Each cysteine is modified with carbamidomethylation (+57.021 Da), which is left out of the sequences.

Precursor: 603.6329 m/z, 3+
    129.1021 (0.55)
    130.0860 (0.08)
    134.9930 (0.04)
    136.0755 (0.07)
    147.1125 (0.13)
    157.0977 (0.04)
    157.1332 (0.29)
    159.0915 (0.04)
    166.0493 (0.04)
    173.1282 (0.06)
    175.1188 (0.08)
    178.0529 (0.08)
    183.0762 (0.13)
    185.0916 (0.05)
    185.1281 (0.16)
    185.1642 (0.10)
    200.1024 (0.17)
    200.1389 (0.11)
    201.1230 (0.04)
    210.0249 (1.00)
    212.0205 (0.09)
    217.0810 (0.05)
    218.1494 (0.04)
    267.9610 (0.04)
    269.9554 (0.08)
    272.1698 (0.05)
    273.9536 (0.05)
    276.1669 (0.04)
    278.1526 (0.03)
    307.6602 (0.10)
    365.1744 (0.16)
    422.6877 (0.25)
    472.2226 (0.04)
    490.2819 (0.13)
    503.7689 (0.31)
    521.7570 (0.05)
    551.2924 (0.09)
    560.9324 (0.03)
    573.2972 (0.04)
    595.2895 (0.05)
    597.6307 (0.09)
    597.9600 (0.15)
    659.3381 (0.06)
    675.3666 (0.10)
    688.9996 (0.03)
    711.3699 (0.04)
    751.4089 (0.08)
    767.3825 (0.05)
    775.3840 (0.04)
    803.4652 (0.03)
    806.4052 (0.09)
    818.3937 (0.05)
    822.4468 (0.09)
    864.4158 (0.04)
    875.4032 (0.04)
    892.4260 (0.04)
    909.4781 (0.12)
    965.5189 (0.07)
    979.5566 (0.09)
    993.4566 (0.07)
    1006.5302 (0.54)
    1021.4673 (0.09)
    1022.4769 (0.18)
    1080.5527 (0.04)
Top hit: RRWDDDVVFKNCAK
How sure: 0.99
Chemical formula: C78H121N25O23S
Calculated monoisotopic mass: 1807.8788 Da
Precursor mass error: -1.1 ppm
Species: Mus musculus
Peaks accounted for:
  147.1125 y1
  218.1494 y2
  767.3825 y6
  965.5189 y8
  1080.5527 y9
  307.6602 b4^2
  365.1744 b5^2
  422.6877 b6^2
  472.2226 b7^2
  521.7570 b8^2
  595.2895 b9^2
  659.3381 b10^2
  129.1021 y1-H2O
  130.0860 y1-NH3
  200.1389 y2-H2O
  201.1230 y2-NH3
  597.6307 precursor-H2O^3
  597.9600 precursor-NH3^3
  159.0915 immonium W

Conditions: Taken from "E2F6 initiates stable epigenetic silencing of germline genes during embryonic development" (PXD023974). The sample material stems from Mus musculus. Experimental condition: strain: E14TG2a embryonic stem cells; material: nuclear extract; genotype: 3xHA-E2F6 expressing; treatment: anti-HA immunoprecipitation. Instrument | Q Exactive Plus.